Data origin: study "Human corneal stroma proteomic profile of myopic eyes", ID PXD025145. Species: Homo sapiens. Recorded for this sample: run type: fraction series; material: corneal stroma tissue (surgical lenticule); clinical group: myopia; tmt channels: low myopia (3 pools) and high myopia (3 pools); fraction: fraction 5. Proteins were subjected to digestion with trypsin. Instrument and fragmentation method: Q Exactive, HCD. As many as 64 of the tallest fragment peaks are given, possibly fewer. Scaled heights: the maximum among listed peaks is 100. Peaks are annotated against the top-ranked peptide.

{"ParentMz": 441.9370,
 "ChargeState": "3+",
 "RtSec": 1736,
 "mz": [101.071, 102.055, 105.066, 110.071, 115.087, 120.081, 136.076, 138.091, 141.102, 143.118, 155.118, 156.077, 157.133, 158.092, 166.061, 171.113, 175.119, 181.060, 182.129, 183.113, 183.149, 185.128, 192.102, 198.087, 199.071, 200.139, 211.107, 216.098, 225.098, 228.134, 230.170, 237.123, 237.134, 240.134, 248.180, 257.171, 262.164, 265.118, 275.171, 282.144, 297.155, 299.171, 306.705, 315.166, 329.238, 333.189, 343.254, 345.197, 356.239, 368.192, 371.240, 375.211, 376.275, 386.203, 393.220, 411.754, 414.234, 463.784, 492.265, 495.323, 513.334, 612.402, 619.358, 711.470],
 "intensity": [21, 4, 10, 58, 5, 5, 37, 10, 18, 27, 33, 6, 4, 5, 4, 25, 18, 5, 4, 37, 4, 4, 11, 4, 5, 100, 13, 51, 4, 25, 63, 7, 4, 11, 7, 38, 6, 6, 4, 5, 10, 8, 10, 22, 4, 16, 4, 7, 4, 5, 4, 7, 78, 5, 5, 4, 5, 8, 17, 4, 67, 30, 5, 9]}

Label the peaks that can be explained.
101.071 immonium Q
110.071 immonium H
143.118 int(AV-CO)
157.133 int(LA-CO)
171.113 int(AV)
185.128 int(LA)
198.087 int(SQ-H2O)
200.139 a2+
211.107 b2-NH3+
216.098 int(SQ)
228.134 b2+
230.170 tag ion
237.134 int(VH)
257.171 y2++
282.144 b3-NH3+
297.155 int(VSQ-H2O)
299.171 b3+
306.705 y3++
315.166 int(VSQ)
356.239 y4++
376.275 y1+
386.203 int(AVSQ)
411.754 y5-NH3++
414.234 int(VSQV)
463.784 y6++
495.323 y2-H2O+
513.334 y2+
612.402 y3+
711.470 y4+

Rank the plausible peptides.
NLAVSQVVHK[+229.1629] 0.99

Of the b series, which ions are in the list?
b2 and b3.

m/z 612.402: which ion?
m/z 612.402 is identified as y3+, representing the last 3 residues (VHK), charge 1+.

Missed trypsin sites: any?
The peptide contains none.

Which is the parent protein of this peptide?
Alpha-1-antichymotrypsin (SERPINA3, P01011), residues 351 to 360.